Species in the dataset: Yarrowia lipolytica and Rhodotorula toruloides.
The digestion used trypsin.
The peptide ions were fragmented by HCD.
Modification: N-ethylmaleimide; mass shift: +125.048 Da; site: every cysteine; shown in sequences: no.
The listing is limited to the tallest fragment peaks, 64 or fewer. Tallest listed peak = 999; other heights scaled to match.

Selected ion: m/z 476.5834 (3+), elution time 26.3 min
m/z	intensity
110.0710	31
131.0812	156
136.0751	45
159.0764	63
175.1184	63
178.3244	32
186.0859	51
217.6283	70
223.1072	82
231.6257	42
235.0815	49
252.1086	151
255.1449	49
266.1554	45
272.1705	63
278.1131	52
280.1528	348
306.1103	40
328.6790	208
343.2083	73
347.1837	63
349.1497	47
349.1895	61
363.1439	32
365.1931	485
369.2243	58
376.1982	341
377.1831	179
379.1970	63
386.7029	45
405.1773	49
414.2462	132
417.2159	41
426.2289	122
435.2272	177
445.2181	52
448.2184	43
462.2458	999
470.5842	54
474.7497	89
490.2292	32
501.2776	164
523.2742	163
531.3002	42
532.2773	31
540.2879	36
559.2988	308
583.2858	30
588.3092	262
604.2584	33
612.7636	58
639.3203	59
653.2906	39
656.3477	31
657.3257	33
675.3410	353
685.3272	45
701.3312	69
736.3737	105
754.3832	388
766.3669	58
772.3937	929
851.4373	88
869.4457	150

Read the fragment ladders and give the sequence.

The 3+ precursor at m/z 476.5834 corresponds to a neutral mass of 1426.728 Da.

y ladder from the C-terminus, baseline water + proton = 19.018:
y1 175.1184: +156.1006 = R
y2 272.1705: +97.0521 = P
y3 343.2083: +71.0378 = A
y4 414.2462: +71.0379 = A
y5 501.2776: +87.0314 = S
y6 588.3092: +87.0316 = S
y7 675.3410: +87.0318 = S
y8 772.3937: +97.0527 = P
y9 869.4457: +97.0520 = P
Difference between MH+ and the last y ion: 558.29 = residues left unassigned

From a start of one proton (1.007), the b ions read from the N-terminal end:
b2 252.1086: +251.1013 = possibly H + N (order not shown)
b3 365.1931: +113.0845 = L/I
b4 462.2458: +97.0527 = P
b5 559.2988: +97.0530 = P
b6 656.3477: +97.0489 = P

From these steps alone: (251.1013 Da)LPPPPSSSAAPR. I and L are not distinguished.

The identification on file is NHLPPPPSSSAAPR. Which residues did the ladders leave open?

- NH: calculated 251.102, observed 251.1013
The peptide's calculated mass is 1426.732 Da.

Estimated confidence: firm, 99%
Assigned peaks: immonium H at 110.07 | int(SA-CO) at 131.08 | int(SA) at 159.08 | y1 at 175.12 | b4++ at 231.63 | b2-NH3 at 235.08 | b2 at 252.11 | y2-NH3 at 255.14 | y2 at 272.17 | b5++ at 280.15 | b6++ at 328.68 | y3 at 343.21 | b3-H2O at 347.18 | b3 at 365.19 | int(PPPS) at 379.20 | y8++ at 386.70 | y4 at 414.25 | y9++ at 435.23 | b4-NH3 at 445.22 | b4 at 462.25 | prec-H2O+++ at 470.58 | y10-H2O++ at 474.75 | y5 at 501.28 | y11-H2O++ at 523.27 | a5 at 531.30 | y11++ at 532.28 | b5 at 559.30 | y6 at 588.31 | b6-NH3 at 639.32 | b6 at 656.35 | y7-H2O at 657.33 | y7 at 675.34 | b7-NH3 at 736.37 | y8-H2O at 754.38 | y8 at 772.39 | y9-H2O at 851.44 | y9 at 869.45